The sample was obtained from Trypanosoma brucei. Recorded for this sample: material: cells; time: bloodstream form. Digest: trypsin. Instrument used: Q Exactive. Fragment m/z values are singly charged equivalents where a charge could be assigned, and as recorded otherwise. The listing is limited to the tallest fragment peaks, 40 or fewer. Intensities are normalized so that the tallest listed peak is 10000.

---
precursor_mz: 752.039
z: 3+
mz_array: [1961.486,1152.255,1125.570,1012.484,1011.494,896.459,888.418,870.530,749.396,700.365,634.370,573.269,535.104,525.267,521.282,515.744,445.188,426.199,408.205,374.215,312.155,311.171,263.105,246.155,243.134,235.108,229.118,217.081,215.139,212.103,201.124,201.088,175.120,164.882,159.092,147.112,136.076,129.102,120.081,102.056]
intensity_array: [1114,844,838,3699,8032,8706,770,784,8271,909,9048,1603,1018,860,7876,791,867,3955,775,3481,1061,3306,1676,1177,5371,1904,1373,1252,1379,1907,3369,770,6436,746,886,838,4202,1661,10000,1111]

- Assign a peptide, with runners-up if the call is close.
  IEFPNVDVTDIDFDLFQAR (very strong, 99%)

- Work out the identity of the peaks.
  175.120 -> y1 +R; 246.155 -> y2 +A; 374.215 -> y3 +Q; 521.282 -> y4 +F; 634.370 -> y5 +L; 749.396 -> y6 +D; 896.459 -> y7 +F; 1011.494 -> y8 +D; 243.134 -> b2 +IE; 700.365 -> b6; 215.139 -> a2; 201.124 -> int. VT; 212.103 -> int. PN; 217.081 -> int. TD; 229.118 -> int. DI; 235.108 -> int. DF-CO; 263.105 -> int. DF; 311.171 -> int. PNV; 426.199 -> int. PNVD; 525.267 -> int. PNVDV; 102.056 -> E immonium; 120.081 -> F immonium